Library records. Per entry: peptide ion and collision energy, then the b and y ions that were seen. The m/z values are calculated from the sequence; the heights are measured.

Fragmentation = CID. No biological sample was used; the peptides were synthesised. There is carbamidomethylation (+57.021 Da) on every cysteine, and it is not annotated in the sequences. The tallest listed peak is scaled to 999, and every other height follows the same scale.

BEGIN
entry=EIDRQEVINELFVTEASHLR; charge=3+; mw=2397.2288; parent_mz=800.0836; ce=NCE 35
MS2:
• 243.134 → 30 b2
• 288.203 → 50 y2
• 356.690 → 30 y6++
• 358.161 → 50 b3
• 407.214 → 60 y7++
• 425.262 → 170 y3
• 435.719 → 30 b7++
• 456.749 → 130 y8++
• 492.261 → 10 b8++
• 512.294 → 340 y4
• 514.262 → 40 b4
• 530.283 → 100 y9++
• 549.283 → 40 b9++
• 583.331 → 539 y5
• 586.825 → 60 y10++
• 613.804 → 639 b10++
• 642.321 → 80 b5
• 651.346 → 80 y11++
• 670.346 → 210 b11++
• 708.367 → 180 y12++
• 712.374 → 400 y6
• 743.880 → 160 b12++
• 764.910 → 160 y13++
• 771.363 → 130 b6
• 793.415 → 40 b13++
• 813.421 → 999 y7
• 814.444 → 569 y14++
• 843.938 → 60 b14++
• 870.432 → 340 b7
• 878.965 → 60 y15++
• 908.460 → 70 b15++
• 912.490 → 729 y8
• 942.994 → 40 y16++
• 943.978 → 60 b16++
• 983.516 → 310 b8
• 987.494 → 70 b17++
• 1021.045 → 30 y17++
• 1056.024 → 40 b18++
• 1059.558 → 579 y9
• 1078.558 → 190 y18++
• 1097.559 → 120 b9
• 1112.566 → 210 b19++
• 1172.642 → 130 y10
• 1226.601 → 180 b10
• 1301.685 → 30 y11
• 1339.685 → 160 b11
• 1415.728 → 30 y12
• 1486.754 → 60 b12
• 1585.822 → 40 b13
END

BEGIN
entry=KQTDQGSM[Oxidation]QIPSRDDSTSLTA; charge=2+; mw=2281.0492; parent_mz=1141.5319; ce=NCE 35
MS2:
• 358.208 → 10 b3
• 473.235 → 400 b4
• 579.298 → 40 y6
• 601.294 → 50 b5
• 658.315 → 50 b6
• 659.309 → 20 b12++
• 694.325 → 20 y7
• 737.359 → 20 b13++
• 745.348 → 20 b7
• 769.362 → 20 y14++
• 794.873 → 70 b14++
• 809.352 → 10 y8
• 841.388 → 10 y16++
• 852.386 → 390 b15++
• 892.383 → 50 b8
• 895.902 → 50 b16++
• 905.418 → 50 y17++
• 946.426 → 110 b17++
• 965.453 → 80 y9
• 989.942 → 120 b18++
• 1013.455 → 40 y19++
• 1020.441 → 60 b9
• 1046.484 → 579 b19++
• 1052.485 → 350 y10
• 1077.484 → 200 y20++
• 1097.008 → 559 b20++
• 1133.526 → 40 b10
• 1149.538 → 999 y11
• 1262.622 → 150 y12
• 1317.610 → 20 b12
• 1390.681 → 60 y13
• 1473.711 → 70 b13
• 1537.716 → 40 y14
• 1588.738 → 130 b14
• 1624.748 → 30 y15
• 1681.770 → 110 y16
• 1703.765 → 170 b15
• 1809.828 → 300 y17
• 1924.855 → 30 y18
END

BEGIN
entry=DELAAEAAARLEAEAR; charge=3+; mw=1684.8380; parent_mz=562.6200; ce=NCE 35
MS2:
• 245.077 → 250 b2
• 246.156 → 40 y2
• 358.161 → 190 b3
• 375.199 → 20 y3
• 422.735 → 90 y7++
• 429.198 → 160 b4
• 446.236 → 110 y4
• 458.254 → 140 y8++
• 493.773 → 140 y9++
• 500.235 → 260 b5
• 529.291 → 200 y10++
• 575.278 → 90 y5
• 593.812 → 360 y11++
• 620.812 → 120 b12++
• 629.278 → 999 b6
• 656.331 → 30 b13++
• 664.849 → 819 y13++
• 688.362 → 150 y6
• 700.315 → 40 b7
• 721.392 → 729 y14++
• 771.352 → 40 b8
• 842.389 → 30 b9
• 998.490 → 40 b10
END

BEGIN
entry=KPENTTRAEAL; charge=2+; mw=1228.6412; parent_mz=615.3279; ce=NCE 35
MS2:
• 203.139 → 20 y2
• 226.155 → 210 b2
• 280.164 → 20 y5++
• 285.648 → 30 b5++
• 330.687 → 20 y6++
• 355.198 → 100 b3
• 381.211 → 10 y7++
• 403.219 → 30 y4
• 414.222 → 90 b7++
• 449.741 → 150 b8++
• 469.241 → 60 b4
• 502.754 → 60 y9++
• 514.262 → 809 b9++
• 549.781 → 799 b10++
• 551.280 → 869 y10++
• 559.320 → 210 y5
• 570.288 → 839 b5
• 660.367 → 150 y6
• 671.336 → 70 b6
• 761.415 → 140 y7
• 827.437 → 70 b7
• 875.458 → 609 y8
• 898.474 → 60 b8
• 1004.501 → 649 y9
• 1027.517 → 30 b9
• 1098.554 → 20 b10
• 1101.553 → 999 y10
END

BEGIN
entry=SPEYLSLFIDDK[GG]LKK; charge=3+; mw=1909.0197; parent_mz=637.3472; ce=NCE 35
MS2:
• 185.092 → 21 b2
• 314.135 → 62 b3
• 315.719 → 21 y4++
• 373.232 → 41 y5++
• 388.292 → 21 y3
• 430.745 → 21 y6++
• 477.198 → 41 b4
• 487.287 → 31 y7++
• 560.822 → 113 y8++
• 590.282 → 31 b5
• 617.364 → 72 y9++
• 630.430 → 10 y4
• 660.880 → 288 y10++
• 717.422 → 299 y11++
• 745.457 → 41 y5
• 790.398 → 41 b7
• 798.953 → 515 y12++
• 860.484 → 51 y6
• 863.475 → 999 y13++
• 882.464 → 10 b14++
• 912.001 → 21 y14++
• 937.467 → 10 b8
• 973.568 → 31 y7
• 1120.636 → 21 y8
END

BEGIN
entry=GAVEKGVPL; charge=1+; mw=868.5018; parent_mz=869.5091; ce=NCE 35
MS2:
• 357.177 → 30 b4
• 485.272 → 50 b5
• 513.340 → 80 y5
• 542.293 → 40 b6
• 641.362 → 999 b7
• 642.382 → 30 y6
• 738.414 → 30 b8
END

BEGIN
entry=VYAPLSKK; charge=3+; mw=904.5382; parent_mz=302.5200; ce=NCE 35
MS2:
• 147.113 → 20 y1
• 263.139 → 137 b2
• 286.692 → 118 y5++
• 322.211 → 764 y6++
• 362.240 → 59 y3
• 403.742 → 999 y7++
• 431.229 → 20 b4
• 475.324 → 39 y4
• 572.377 → 78 y5
END

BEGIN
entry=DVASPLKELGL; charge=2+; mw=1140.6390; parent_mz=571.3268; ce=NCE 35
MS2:
• 189.123 → 330 y2
• 215.103 → 220 b2
• 286.140 → 230 b3
• 302.207 → 100 y3
• 336.718 → 10 y6++
• 356.205 → 20 b7++
• 373.172 → 509 b4
• 385.245 → 180 y7++
• 420.727 → 30 b8++
• 428.761 → 80 y8++
• 431.250 → 40 y4
• 464.279 → 250 y9++
• 477.269 → 110 b9++
• 505.779 → 300 b10++
• 513.813 → 20 y10++
• 559.345 → 140 y5
• 583.309 → 40 b6
• 672.429 → 30 y6
• 711.404 → 60 b7
• 769.482 → 999 y7
• 840.446 → 220 b8
• 856.514 → 330 y8
• 927.551 → 310 y9
• 953.530 → 849 b9
• 1010.552 → 310 b10
END

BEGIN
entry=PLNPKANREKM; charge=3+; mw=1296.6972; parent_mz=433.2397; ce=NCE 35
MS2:
• 150.058 → 30 y1
• 211.144 → 160 b2
• 275.671 → 20 b5++
• 278.153 → 30 y2
• 325.187 → 160 b3
• 374.692 → 80 y6++
• 407.196 → 10 y3
• 422.240 → 140 b4
• 438.740 → 130 y7++
• 487.266 → 699 y8++
• 510.783 → 40 b9++
• 544.287 → 999 y9++
• 550.335 → 30 b5
• 574.830 → 370 b10++
• 600.830 → 490 y10++
• 621.372 → 20 b6
• 677.340 → 40 y5
• 748.377 → 120 y6
• 876.472 → 10 y7
• 973.525 → 10 y8
END

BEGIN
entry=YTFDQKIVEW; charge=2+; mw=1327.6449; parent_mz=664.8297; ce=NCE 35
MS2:
• 205.097 → 180 y1
• 265.118 → 140 b2
• 334.140 → 180 y2
• 433.208 → 90 y3
• 498.263 → 20 b8++
• 527.214 → 120 b4
• 532.774 → 130 y8++
• 546.292 → 50 y4
• 562.785 → 160 b9++
• 583.298 → 30 y9++
• 655.272 → 280 b5
• 674.387 → 90 y5
• 783.367 → 80 b6
• 802.446 → 150 y6
• 896.451 → 300 b7
• 917.473 → 170 y7
• 995.520 → 999 b8
• 1064.541 → 440 y8
• 1124.562 → 889 b9
• 1165.589 → 30 y9
END

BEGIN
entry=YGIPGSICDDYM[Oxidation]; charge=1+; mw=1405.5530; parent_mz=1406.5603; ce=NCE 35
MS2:
• 688.366 → 20 b7
• 719.201 → 40 y5
• 832.285 → 20 y6
• 848.397 → 20 b8
• 963.424 → 30 b9
• 1073.391 → 999 y9
• 1078.451 → 60 b10
• 1186.475 → 70 y10
• 1241.514 → 120 b11
END